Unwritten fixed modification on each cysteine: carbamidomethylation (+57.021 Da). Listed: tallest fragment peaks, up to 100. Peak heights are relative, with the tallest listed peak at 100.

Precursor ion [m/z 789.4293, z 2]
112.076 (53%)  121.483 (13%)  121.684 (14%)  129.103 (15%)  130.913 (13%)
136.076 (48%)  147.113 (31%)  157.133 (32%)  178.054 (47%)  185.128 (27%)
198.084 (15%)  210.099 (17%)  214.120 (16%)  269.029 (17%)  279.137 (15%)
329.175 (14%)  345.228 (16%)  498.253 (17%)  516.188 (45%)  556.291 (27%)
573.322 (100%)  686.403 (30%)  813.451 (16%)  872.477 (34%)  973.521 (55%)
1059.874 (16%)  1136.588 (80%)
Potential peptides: {"LASGLYTWLPMGLR": "99%"}
Modifications: none
Formula: C74H116N18O18S
Theoretical neutral mass: 1576.8436 Da
Mass error: +0.3 ppm
Cleavages seen: 7 of 13
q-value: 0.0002
Precursor neutral mass: 1576.844 Da
Assignments: 136.08 [imm. Y] | 157.13 [a2] | 185.13 [b2] | 345.23 [y3] | 556.29 [y5-NH3] | 573.32 [y5] | 686.40 [y6] | 872.48 [y7] | 973.52 [y8] | 1136.59 [y9]

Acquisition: Protein digestion was performed with trypsin. The spectra were recorded on Orbitrap Fusion. Fragment m/z values are singly charged equivalents where a charge could be assigned, and as recorded otherwise.